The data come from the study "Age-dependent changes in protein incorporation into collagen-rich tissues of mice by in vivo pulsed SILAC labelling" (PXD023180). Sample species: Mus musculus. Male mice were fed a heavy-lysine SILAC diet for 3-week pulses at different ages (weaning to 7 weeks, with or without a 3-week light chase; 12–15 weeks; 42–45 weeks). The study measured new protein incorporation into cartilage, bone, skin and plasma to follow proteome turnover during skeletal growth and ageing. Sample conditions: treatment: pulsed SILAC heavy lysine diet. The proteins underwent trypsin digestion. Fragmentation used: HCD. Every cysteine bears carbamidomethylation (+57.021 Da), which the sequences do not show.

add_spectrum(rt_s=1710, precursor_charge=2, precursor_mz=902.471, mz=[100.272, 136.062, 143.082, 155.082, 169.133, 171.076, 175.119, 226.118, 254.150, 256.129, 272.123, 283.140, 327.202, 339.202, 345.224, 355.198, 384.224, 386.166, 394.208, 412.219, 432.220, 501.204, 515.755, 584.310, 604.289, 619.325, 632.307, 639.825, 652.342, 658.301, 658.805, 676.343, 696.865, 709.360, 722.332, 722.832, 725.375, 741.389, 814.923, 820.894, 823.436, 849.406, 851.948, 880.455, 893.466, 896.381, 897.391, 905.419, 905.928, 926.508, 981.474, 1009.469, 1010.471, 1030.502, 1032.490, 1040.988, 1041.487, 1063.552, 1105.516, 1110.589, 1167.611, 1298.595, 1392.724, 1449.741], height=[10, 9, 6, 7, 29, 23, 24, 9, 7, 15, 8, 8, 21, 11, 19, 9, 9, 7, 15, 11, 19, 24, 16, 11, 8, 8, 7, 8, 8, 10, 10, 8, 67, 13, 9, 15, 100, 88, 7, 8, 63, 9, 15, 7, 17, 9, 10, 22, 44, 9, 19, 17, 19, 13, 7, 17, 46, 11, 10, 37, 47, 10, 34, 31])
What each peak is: 175.12 y1, 345.22 y3, 741.39 y7, 926.51 y9, 1110.59 y11, 1167.61 y12, 584.31 y12(2+), 1392.72 y14, 696.87 y14(2+), 1449.74 y15, 725.38 y15(2+), 823.44 y17(2+), 851.95 y18(2+), 256.13 b3, 355.20 b4, 412.22 b5, 1063.55 b12, 639.83 y13-NH3(2+), 814.92 y17-NH3(2+), 394.21 b5-H2O, 619.33 b7-H2O, 676.34 b8-H2O, 327.20 a4, 384.22 a5, 893.47 parent-H2O(2+), 143.08 internal P(ox)G-CO, 155.08 internal GP, 171.08 internal P(ox)G, 226.12 internal PQ, 254.15 internal GPV, 283.14 internal GPQ
ID: TGPVGPQGPSGKP(ox)GPEGLR (65%)
Precursor neutral mass: 1802.927 Da